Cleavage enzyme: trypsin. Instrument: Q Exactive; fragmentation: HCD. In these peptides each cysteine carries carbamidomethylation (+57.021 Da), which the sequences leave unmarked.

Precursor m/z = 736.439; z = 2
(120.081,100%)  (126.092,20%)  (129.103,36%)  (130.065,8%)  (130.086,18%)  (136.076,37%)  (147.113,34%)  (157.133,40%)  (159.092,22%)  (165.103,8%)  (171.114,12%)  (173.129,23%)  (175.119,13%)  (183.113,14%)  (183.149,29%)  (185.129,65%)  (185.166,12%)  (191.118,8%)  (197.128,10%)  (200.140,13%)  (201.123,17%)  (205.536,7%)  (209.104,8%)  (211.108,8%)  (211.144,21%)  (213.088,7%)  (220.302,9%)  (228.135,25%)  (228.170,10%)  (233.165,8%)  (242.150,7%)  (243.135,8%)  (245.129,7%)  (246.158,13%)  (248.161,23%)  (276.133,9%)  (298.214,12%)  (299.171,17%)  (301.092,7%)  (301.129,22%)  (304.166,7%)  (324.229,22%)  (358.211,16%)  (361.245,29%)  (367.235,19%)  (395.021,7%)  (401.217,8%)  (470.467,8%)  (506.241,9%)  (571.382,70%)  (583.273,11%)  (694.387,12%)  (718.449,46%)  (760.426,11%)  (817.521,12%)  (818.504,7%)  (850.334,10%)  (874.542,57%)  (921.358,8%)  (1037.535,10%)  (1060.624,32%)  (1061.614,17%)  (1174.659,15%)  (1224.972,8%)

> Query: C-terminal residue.
K = lysine.

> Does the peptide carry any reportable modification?
No modification to report.

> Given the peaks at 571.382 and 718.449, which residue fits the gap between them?
For a gap of 147.067, the match is phenylalanine (F), with residue mass 147.068.

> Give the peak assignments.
{"y1": 147.113, "y2": 248.161, "y3": 361.245, "y5": 571.382, "y6": 718.449, "y7": 817.521, "y8": 874.542, "y9": 1060.624, "y10": 1174.659, "b2": 185.129, "b3": 298.214, "y1-H2O": 129.103, "y1-NH3": 130.086, "a2": 157.133, "int PI-CO": 183.149, "int LN-CO": 200.140, "int PI": 211.144, "int LN": 228.135, "int FP": 245.129, "int ALN": 299.171, "int NW": 301.129, "int GVF": 304.166, "int PIL": 324.229, "int FPI": 358.211, "int GVFP": 401.217, "Imm-F": 120.081, "Imm-W": 159.092}

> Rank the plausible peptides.
LALNWGVFPILTK
Probability correct: 99%

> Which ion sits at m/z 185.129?
m/z 185.129 is assigned as b2, that is, the first 2 residues (LA), charge 1+.

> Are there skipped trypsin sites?
No.

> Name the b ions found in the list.
b2 and b3.